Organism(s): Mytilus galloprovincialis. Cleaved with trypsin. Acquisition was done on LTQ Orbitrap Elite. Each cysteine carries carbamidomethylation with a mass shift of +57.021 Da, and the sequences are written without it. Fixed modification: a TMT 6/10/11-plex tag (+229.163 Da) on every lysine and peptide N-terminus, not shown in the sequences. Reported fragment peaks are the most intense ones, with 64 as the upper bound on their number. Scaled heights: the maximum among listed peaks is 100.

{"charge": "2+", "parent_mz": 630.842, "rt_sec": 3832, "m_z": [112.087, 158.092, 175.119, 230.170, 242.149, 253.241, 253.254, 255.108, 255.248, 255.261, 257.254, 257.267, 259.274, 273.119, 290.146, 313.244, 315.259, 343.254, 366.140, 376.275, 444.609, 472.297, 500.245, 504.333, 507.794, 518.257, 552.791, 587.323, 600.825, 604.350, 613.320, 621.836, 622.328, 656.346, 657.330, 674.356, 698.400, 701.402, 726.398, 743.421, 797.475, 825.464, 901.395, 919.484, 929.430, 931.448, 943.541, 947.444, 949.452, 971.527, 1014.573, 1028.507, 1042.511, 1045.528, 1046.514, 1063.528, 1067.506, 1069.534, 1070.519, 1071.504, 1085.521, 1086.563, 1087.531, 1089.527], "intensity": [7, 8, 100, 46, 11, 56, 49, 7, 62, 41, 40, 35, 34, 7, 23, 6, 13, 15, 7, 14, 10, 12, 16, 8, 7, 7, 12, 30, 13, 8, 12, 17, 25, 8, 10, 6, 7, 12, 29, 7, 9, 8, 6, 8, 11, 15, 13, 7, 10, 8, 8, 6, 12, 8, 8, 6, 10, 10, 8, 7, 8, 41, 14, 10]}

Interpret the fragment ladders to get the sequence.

From precursor m/z 630.842 and charge 2+, the neutral mass comes to 1259.669 Da.

Reading the y ions from the C-terminus, with water plus a proton (19.018) as the start:
y1 175.119: +156.101 = R
y2 290.146: +115.027 = D
y4 518.257: +228.111 = perhaps D + L/I, or E + V, or M + P (order unknown)
y5 674.356: +156.099 = R
Spacing between the final y ion and MH+: 586.32 = residues left unassigned

In the b series, reading runs from the N-terminus and begins at a proton (1.007):
b1 343.254: +342.247 = L/I with the terminal +229.16
b2 472.297: +129.043 = E
b3 587.323: +115.026 = D
b4 743.421: +156.098 = R
b6 971.527: +228.106 = perhaps D + L/I, or E + V, or M + P (order unknown)
b7 1086.563: +115.036 = D
What remains between the final b ion and the whole peptide (MH+, less water)? 156.10 = R

These singly charged ions give only part of the sequence: LEDR{228.106}DR. Read L as L or I.

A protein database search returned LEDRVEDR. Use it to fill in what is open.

228.106: VE, 228.111 by calculation
Calculated mass 1259.667 Da; observed 1259.669 Da.

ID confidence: 0.90
Annotated peaks:
- 175.119: y1
- 230.170: tag ion
- 1086.563: b7
- 587.323: b3
- 726.398: b4-NH3
- 622.328: parent-NH3^2
- 290.146: y2
- 621.836: parent-H2O^2
- 500.245: y4-H2O
- 343.254: b1
- 315.259: a1
- 943.541: a6
- 472.297: b2
- 657.330: y5-NH3
- 1069.534: b7-NH3
- 656.346: y5-H2O
- 825.464: b5-NH3
- 158.092: y1-NH3
- 971.527: b6
- 112.087: immonium R-NH3
- 273.119: y2-NH3
- 743.421: b4
- 518.257: y4
- 901.395: y7-NH3
- 674.356: y5